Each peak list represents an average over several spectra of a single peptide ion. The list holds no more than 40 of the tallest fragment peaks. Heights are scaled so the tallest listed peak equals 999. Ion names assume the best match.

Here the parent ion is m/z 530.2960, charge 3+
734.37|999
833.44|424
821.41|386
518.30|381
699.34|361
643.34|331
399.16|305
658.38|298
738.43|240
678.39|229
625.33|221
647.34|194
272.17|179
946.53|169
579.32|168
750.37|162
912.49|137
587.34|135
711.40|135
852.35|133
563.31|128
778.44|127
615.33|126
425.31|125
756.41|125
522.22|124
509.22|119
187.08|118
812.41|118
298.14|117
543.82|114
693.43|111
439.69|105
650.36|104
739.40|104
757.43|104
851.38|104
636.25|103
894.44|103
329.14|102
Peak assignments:
m/z 272.17: y2 +PR
m/z 518.30: y4 +VF
m/z 647.34: y5 +E
m/z 734.37: y6 +S
m/z 833.44: y7 +V
m/z 946.53: y8 +L
m/z 643.34: b5
m/z 756.41: b6 +L
m/z 625.33: b5-H2O
m/z 757.43: b6 13C
Interpretation: LLETWLVSEVFPR
Estimated probability: 99%
Elemental formula: C76H117N17O20
Bonds covered: 6 of 12
Order taken from the database: L1-W5, V10-F11, P12-R13

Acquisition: Sample: Zea mays. Fragmentation technique: CID.